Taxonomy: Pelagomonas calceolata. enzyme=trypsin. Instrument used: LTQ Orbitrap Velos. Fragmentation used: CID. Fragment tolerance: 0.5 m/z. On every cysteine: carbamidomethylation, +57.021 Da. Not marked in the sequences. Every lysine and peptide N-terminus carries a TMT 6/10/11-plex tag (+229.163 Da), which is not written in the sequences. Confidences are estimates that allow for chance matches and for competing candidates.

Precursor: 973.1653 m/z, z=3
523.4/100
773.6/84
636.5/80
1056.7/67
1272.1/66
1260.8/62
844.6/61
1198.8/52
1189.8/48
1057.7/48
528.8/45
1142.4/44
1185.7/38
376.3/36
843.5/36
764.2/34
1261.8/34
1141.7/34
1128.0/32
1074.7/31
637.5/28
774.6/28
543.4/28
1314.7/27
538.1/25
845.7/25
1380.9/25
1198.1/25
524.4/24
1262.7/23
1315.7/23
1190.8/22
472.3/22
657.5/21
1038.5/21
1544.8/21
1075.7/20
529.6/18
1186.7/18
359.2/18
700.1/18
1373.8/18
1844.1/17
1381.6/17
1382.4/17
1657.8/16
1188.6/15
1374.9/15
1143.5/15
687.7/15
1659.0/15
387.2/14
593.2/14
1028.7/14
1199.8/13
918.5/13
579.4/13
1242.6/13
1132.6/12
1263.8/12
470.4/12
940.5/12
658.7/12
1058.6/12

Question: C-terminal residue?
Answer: K = lysine.

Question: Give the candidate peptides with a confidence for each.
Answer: ELANGENVEETEIADTEAHLFK, 99%

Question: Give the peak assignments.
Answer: {"376.3": "y_1", "523.4": "y_2", "636.5": "y_3", "773.6": "y_4", "844.6": "y_5", "1074.7": "y_7", "538.1": "y_7(2+)", "1189.8": "y_8", "1260.8": "y_9", "1373.8": "y_10", "687.7": "y_10(2+)", "472.3": "b_2", "543.4": "b_3", "657.5": "b_4", "843.5": "b_6", "1056.7": "b_8", "1185.7": "b_9", "1314.7": "b_10", "1544.8": "b_12", "1657.8": "b_13", "1141.7": "b_19(2+)", "1198.1": "b_20(2+)", "1272.1": "b_21(2+)", "940.5": "b_7-NH3", "764.2": "b_12-H2O(2+)", "1132.6": "b_19-H2O(2+)", "1028.7": "b_17-H2O(2+) or a_8", "524.4": "y_2 M+1", "637.5": "y_3 M+1", "774.6": "y_4 M+1", "845.7": "y_5 M+1", "1057.7": "b_8 M+1", "1075.7": "y_7 M+1", "1186.7": "b_9 M+1", "1190.8": "y_8 M+1", "1261.8": "y_9 M+1", "1315.7": "b_10 M+1", "1374.9": "y_10 M+1", "1659.0": "b_13 M+1"}

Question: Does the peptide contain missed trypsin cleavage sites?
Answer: None present.

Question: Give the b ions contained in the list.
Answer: b2, b3, b4, b6, b8, b9, b10, b12, b13, b19, b20 and b21.

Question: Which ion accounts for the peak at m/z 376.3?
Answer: It is y_1 at m/z 376.3: the last residue (K), charge 1+.